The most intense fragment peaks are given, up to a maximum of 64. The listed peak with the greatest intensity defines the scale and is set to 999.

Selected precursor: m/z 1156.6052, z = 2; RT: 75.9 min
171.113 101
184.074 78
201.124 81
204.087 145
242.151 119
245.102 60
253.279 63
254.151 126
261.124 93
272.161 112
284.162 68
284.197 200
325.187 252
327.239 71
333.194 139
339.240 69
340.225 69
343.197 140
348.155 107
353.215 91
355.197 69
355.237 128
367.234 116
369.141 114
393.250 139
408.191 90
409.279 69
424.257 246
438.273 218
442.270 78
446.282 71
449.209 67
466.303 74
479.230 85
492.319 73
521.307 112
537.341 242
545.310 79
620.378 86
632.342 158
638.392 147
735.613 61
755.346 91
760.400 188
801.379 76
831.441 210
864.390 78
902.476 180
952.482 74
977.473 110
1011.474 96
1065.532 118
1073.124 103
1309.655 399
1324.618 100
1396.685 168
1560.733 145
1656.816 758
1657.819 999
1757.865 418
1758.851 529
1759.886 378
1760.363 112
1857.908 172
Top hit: LGLATVTPYSPFYAAQGEIWK
Match confidence: 0.99
Error: +3.0 ppm; Intensity explained: 57%; Residues whose order the peaks leave open: L1-G2, T5-V6, P8-Y9, P11-F12, G17-E18, W20-K21
Fragment annotation:
m/z 171.113: b2
m/z 242.151: int(GLA)
m/z 254.151: int(ATV-H2O)
m/z 272.161: int(ATV)
m/z 284.197: b3
m/z 327.239: a4
m/z 333.194: y2
m/z 343.197: int(GLAT)
m/z 348.155: int(PYS)
m/z 355.237: b4
m/z 408.191: int(PFY)
m/z 438.273: b5-H2O
m/z 446.282: y3
m/z 479.230: int(PFYA)
m/z 537.341: b6-H2O
m/z 632.342: y5
m/z 638.392: b7-H2O
m/z 755.346: int(PYSPFY)
m/z 760.400: y6
m/z 831.441: y7
m/z 902.476: y8
m/z 1065.532: y9
m/z 1309.655: y11
m/z 1396.685: y12
m/z 1656.816: y14
m/z 1657.819: y14 iso1
m/z 1757.865: y15

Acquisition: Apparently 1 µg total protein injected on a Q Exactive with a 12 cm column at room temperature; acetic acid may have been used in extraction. Digestion: trypsin. The fragments were produced by HCD.